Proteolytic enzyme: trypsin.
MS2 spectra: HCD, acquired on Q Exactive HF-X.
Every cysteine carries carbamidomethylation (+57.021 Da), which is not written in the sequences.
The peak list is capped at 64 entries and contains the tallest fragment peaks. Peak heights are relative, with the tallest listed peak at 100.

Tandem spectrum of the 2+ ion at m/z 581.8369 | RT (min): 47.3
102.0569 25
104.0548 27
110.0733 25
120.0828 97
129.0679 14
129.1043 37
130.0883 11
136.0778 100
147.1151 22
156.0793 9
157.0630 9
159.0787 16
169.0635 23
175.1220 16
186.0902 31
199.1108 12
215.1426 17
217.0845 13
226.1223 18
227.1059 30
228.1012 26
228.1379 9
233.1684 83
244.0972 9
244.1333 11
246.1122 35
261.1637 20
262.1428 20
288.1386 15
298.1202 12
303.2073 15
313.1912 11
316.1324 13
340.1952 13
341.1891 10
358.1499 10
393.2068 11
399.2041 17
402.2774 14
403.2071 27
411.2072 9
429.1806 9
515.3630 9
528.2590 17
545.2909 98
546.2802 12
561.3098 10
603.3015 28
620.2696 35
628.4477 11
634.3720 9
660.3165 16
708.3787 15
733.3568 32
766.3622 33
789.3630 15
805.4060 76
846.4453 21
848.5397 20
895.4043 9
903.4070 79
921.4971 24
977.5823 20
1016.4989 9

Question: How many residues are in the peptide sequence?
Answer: The peptide is 11 residues long.

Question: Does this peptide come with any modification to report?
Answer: Negative.

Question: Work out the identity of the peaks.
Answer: 147.1151 is y1 +K | 303.2073 is y3 +GV | 402.2774 is y4 +V | 515.3630 is y5 +I | 628.4477 is y6 +L | 848.5397 is y8 +GY | 977.5823 is y9 +E | 186.0902 is b2 +GQ | 129.1043 is y1-H2O | 130.0883 is y1-NH3 | 169.0635 is b2-NH3 | 102.0569 is immonium E | 136.0778 is immonium Y

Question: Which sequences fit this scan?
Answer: GQEGYLIVGVK - near certain, 99%
Probably co-isolated: FLNEDPWSR (2+, m/z 582.29): 175.1220 is y1 | 261.1637 is b2 | 545.2909 is y4 | 660.3165 is y5 | 789.3630 is y6 | 903.4070 is y7 | 1016.4989 is y8